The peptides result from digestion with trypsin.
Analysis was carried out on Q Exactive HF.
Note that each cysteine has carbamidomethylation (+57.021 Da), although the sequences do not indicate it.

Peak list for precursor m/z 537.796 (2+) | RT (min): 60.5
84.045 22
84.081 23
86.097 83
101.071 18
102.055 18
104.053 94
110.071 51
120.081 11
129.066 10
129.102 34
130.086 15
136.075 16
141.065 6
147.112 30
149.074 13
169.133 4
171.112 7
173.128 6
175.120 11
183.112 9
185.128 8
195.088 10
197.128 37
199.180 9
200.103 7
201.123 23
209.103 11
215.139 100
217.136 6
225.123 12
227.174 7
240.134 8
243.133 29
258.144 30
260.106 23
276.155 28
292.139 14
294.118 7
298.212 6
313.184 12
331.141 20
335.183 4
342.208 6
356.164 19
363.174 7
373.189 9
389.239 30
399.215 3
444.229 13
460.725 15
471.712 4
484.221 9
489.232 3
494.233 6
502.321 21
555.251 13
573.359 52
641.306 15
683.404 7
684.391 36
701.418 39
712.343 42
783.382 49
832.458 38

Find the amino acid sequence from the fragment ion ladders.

The precursor m/z of 537.796 at charge 2+ translates to a neutral mass of 1073.577 Da.

The y ladder begins at 19.018 (water plus a proton) and is read from the C-terminus:
y1 147.112: +128.094 = K
y2 276.155: +129.043 = E
y3 389.239: +113.084 = L/I
y4 502.321: +113.082 = L/I
y5 573.359: +71.038 = A
y6 701.418: +128.059 = Q
y7 832.458: +131.040 = M
Interval from the last y ion to the full peptide (MH+): 242.13 = possibly E + L/I, or K + N

Sequence with mass gaps: {242.13}MQALLEK. Mass does not tell L from I, so L stands for either.

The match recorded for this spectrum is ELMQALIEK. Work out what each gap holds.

EL weighs 242.127, for the gap of 242.13.
Total: 1073.579 Da calculated, 1073.577 Da from the precursor.

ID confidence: 99%
Peaks accounted for: 84.045 (Imm-E-H2O) | 84.081 (Imm-K-NH3) | 86.097 (Imm-L/I) | 101.071 (Imm-Q) | 102.055 (a1) | 104.053 (Imm-M) | 129.102 (y1-H2O) | 130.086 (y1-NH3) | 147.112 (y1) | 185.128 (internal AL) | 199.180 (internal LI-CO) | 200.103 (internal QA) | 215.139 (a2) | 225.123 (b2-H2O) | 227.174 (internal LI) | 243.133 (b2) | 258.144 (y2-H2O) | 260.106 (internal MQ) | 276.155 (y2) | 298.212 (internal ALI) | 313.184 (internal QAL) | 331.141 (internal MQA) | 342.208 (y6-H2O++) | 356.164 (b3-H2O) | 373.189 (internal LMQ) | 389.239 (y3) | 444.229 (internal LMQA) | 484.221 (b4-H2O) | 502.321 (y4) | 573.359 (y5) | 683.404 (y6-H2O) | 684.391 (y6-NH3) | 701.418 (y6) | 832.458 (y7)